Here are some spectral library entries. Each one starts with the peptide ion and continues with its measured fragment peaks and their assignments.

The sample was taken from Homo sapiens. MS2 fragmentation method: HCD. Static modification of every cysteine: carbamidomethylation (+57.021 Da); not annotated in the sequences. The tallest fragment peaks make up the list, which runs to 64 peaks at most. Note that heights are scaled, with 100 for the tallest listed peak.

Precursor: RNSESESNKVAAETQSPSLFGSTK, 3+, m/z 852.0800
    129.10:44 (y1-H2O)
    171.11:7 (internal VA)
    185.09:7 (internal SP)
    189.09:8 (internal ST)
    202.08:26 (internal NS)
    217.08:8 (internal SE)
    217.13:11
    230.11:8 (internal TQ)
    317.14:7 (internal TQS)
    327.20:7
    331.12:7 (internal NSE)
    392.21:8 (y4)
    496.78:44
    539.28:8 (y5)
    540.29:24
    548.31:24
    552.27:22
    557.26:8 (b10-H2O²⁺)
    557.76:24 (b10-NH3²⁺)
    566.27:48 (b10²⁺)
    587.79:9
    601.79:26 (b11²⁺)
    623.31:6
    637.31:13 (b12²⁺)
    640.34:7
    654.84:15
    681.32:6
    695.38:21
    700.35:23
    701.83:7 (b13²⁺)
    703.30:13 (b6)
    730.35:7
    762.33:8
    808.47:9
    816.39:7 (b15²⁺)
    836.45:34 (y8)
    846.07:23 (precursor-H2O³⁺)
    846.41:61 (precursor-NH3³⁺)
    895.50:11
    904.37:34 (b8)
    921.41:28
    923.50:41
    958.42:13
    959.20:16
    992.55:100
    1032.48:9 (b9)
    1046.45:9
    1051.54:9 (y10)
    1079.58:43
    1104.05:8
    1113.58:8
    1117.51:8
    1145.52:10 (b22-NH3²⁺)
    1152.59:25 (y11)
    1169.19:8
    1169.55:9
    1177.59:22
    1207.65:11
    1250.59:9
    1281.65:17 (y12)
    1352.66:22 (y13)
    1423.69:28 (y14)
    1790.95:8
    2330.00:7
Match confidence: almost certain

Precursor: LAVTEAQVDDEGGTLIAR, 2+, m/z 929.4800
    110.07:28
    129.10:70
    130.06:19
    136.08:23
    141.10:18
    159.09:40
    169.10:19
    175.12:26 (y1)
    185.13:25 (b2)
    186.12:19
    200.10:7 (internal AQ)
    201.12:7 (internal VT)
    214.12:7
    228.13:7 (internal QV)
    231.10:8 (internal TE)
    246.16:32 (y2)
    254.15:8
    258.16:9
    284.01:30
    292.14:21
    302.13:7 (internal TEA)
    313.02:10
    315.04:18
    332.16:20
    342.18:27
    350.15:9
    359.24:7 (y3)
    391.21:7
    414.21:6
    430.19:7 (internal TEAQ)
    454.97:19
    455.26:7
    472.32:7 (y4)
    480.29:11
    496.99:24
    509.27:7
    509.99:86
    526.30:8
    590.89:12
    687.41:46 (y7)
    705.96:17
    713.38:10 (b7)
    720.96:9
    721.38:7
    724.97:20
    745.36:23
    755.36:7
    811.89:8
    816.45:31 (y8)
    885.48:9
    886.47:9
    919.95:9
    931.48:83 (y9)
    932.47:9
    1030.51:20
    1046.51:100 (y10)
    1088.55:6
    1145.59:56 (y11)
    1256.62:19 (y12-NH3)
    1273.63:29 (y12)
    1344.68:40 (y13)
    1473.71:20 (y14)
    1574.75:16 (y15)
    1575.76:19 (y15 isotope)
Match confidence: almost certain

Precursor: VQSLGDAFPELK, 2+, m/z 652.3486
    120.08:4 (F immonium)
    129.10:10 (y1-H2O)
    130.09:3 (y1-NH3)
    136.08:3
    147.11:8 (y1)
    159.09:4
    173.13:6 (internal SL-CO)
    175.12:7
    194.08:9
    198.09:4 (internal QS-H2O)
    199.11:4 (internal PE-CO)
    200.11:4
    200.14:5 (a2)
    201.12:3 (internal SL)
    211.11:21 (b2-NH3)
    216.10:6 (internal QS)
    226.08:3
    227.10:22 (internal PE)
    228.13:38 (b2)
    242.19:4 (y2-H2O)
    243.11:6
    244.09:6 (internal GDA)
    260.20:25 (y2)
    262.12:3
    262.15:8
    286.14:3 (internal LGD)
    294.15:3
    294.18:3
    297.16:17 (b3-H2O)
    298.14:3 (b3-NH3)
    315.17:17 (b3)
    329.18:5 (internal QSL)
    340.19:17 (internal PEL)
    355.20:3
    357.18:3 (internal LGDA)
    371.23:3 (y3-H2O)
    374.17:4 (internal FPE)
    389.24:3 (y3)
    391.16:3 (internal GDAF)
    425.24:3
    426.20:6
    444.21:4
    466.19:3
    468.28:4 (y4-H2O)
    484.20:3
    486.29:100 (y4)
    520.28:7
    555.24:3
    573.27:4
    591.28:3
    593.81:4 (y11-H2O²⁺)
    609.32:6
    615.35:3 (y5-H2O)
    629.84:14
    633.36:15 (y5)
    642.83:30
    704.40:18 (y6)
    819.43:7 (y7)
    876.45:30 (y8)
    988.49:4
    989.52:9
    1076.56:30 (y10)
    1102.58:3
    1187.59:5 (y11-NH3)
Match confidence: almost certain

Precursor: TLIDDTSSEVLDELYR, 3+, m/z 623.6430
    101.07:5
    102.05:19 (E immonium)
    120.08:9
    129.10:6
    136.08:13 (Y immonium)
    143.12:4
    147.11:4
    158.09:4 (y1-NH3)
    159.09:16
    173.13:4
    175.12:22 (y1)
    185.16:4 (internal VL-CO)
    187.14:62 (a2)
    189.09:3 (internal TS)
    199.07:5 (internal DT-H2O)
    201.12:9 (internal ID-CO)
    213.16:3 (internal VL)
    215.14:42 (b2)
    217.08:12 (internal DT)
    217.13:4
    229.12:11 (internal ID)
    245.08:4 (internal DE)
    321.15:3 (y2-NH3)
    328.22:3 (b3)
    332.11:4 (internal DDT)
    338.18:17 (y2)
    344.14:4 (internal IDD)
    358.16:3 (internal LDE)
    408.19:3
    418.21:4
    445.19:3 (internal IDDT)
    451.26:13 (y3)
    474.05:3
    528.22:4
    534.25:4
    545.79:16
    558.27:4 (b5)
    562.30:4 (y4-H2O)
    580.31:36 (y4)
    617.20:5
    646.33:11
    653.79:3
    659.33:4 (b6)
    695.22:4
    695.33:100 (y5)
    703.37:3
    730.29:3
    745.39:10
    746.38:5
    797.36:4
    808.42:83 (y6)
    817.44:4
    846.46:4
    907.49:28 (y7)
    926.39:3
    944.42:12 (b9-H2O)
    962.42:13 (b9)
    993.52:4
    1036.52:10 (y8)
    1061.48:3 (b10)
    1123.54:9 (y9)
    1210.59:5 (y10)
    1456.29:3
    1475.03:3
Match confidence: almost certain

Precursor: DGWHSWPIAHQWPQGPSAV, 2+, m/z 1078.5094
    101.07:6 (Q immonium)
    110.07:43 (H immonium)
    120.08:29
    129.10:10
    130.09:9
    138.05:9
    143.12:7
    147.11:23
    159.09:26 (W immonium)
    201.12:9
    217.08:8
    226.12:6 (internal PQ)
    260.20:7
    276.15:6 (y3)
    296.20:8
    303.00:7
    313.15:7 (internal GPSA)
    373.21:10 (y4)
    398.40:6
    430.23:12 (y5)
    467.23:7 (internal PQGPS)
    468.20:8 (a4)
    484.33:6
    496.19:30 (b4)
    510.27:7
    565.22:7 (b5-H2O)
    583.23:36 (b5)
    655.34:100 (y7)
    733.38:21 (internal PIAHQW)
    741.31:7 (a6)
    751.29:10 (b6-H2O)
    751.84:8
    769.30:26 (b6)
    808.88:7
    837.35:9
    841.42:28 (y8)
    864.40:10
    911.42:8
    917.09:8
    917.43:32
    919.46:8
    920.32:8
    925.45:11
    959.49:9
    970.42:6
    1018.51:9
    1060.52:8
    1061.52:32
    1070.00:8 (precursor-NH3²⁺)
    1076.54:40
    1106.54:12 (y10)
    1177.58:13 (y11)
    1179.61:6
    1249.67:7
    1308.14:7
    1315.60:12 (b11)
    1316.60:13 (b11 isotope)
    1363.64:8
    1387.71:29 (y13)
    1474.68:8
    1501.68:41 (b12)
    1502.68:43 (b12 isotope)
    1573.79:13 (y14)
    1857.88:7
Match confidence: almost certain